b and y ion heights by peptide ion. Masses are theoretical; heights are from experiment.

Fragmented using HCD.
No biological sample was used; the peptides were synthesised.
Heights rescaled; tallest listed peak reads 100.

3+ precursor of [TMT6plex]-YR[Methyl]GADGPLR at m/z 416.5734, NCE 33
175.119	51	y1
193.132	2	y3++
221.642	2	y4++
282.179	5	b2++
288.203	3	y2
310.690	2	b3++
346.208	1	b4++
385.256	8	y3
393.234	6	b1
403.722	100	b5++
428.243	2	y8++
432.232	79	b6++
442.277	80	y4
480.759	27	b7++
537.301	23	b8++
557.304	13	y5
628.341	3	y6
685.363	9	y7
863.457	7	b6

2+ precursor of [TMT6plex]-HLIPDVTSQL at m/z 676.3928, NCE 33
260.160	8	y2
347.193	4	y3
367.229	9	b1
403.242	16	b5++
448.240	2	y4
452.776	11	b6++
480.313	30	b2
503.300	8	b7++
546.816	2	b8++
593.397	100	b3
759.388	4	y7
805.477	22	b5
904.545	15	b6
1005.593	7	b7
1092.625	3	b8

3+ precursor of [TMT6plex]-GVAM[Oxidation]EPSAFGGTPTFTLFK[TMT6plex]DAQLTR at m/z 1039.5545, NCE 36
175.119	22	y1
276.167	6	y2
287.192	16	b1
386.260	35	b2
389.251	6	y3
457.297	37	b3
517.309	5	y4
530.819	4	y7++
588.346	100	y5
604.333	22	b4
660.896	9	y9++
703.373	18	y6
711.419	10	y10++
733.375	53	b5
784.954	12	y11++
830.428	2	b6
884.004	90	y13++
917.460	8	b7
934.528	9	y14++
963.038	11	y15++
988.497	22	b8
991.549	21	y16++
1060.631	15	y7
1065.083	16	y17++
1100.602	14	y18++
1135.566	10	b9
1144.118	5	y19++
1192.644	63	y20++
1207.700	26	y8
1249.608	6	b11
1257.166	9	y21++
1265.159	8	b20++
1320.784	16	y9
1330.683	2	y22++
1350.656	17	b12
1366.202	2	y23++
1421.831	21	y10
1471.772	4	b24++
1568.900	10	y11
1669.948	5	y12
1767.000	35	y13
1868.048	2	y14
1925.069	3	y15
1982.091	4	y16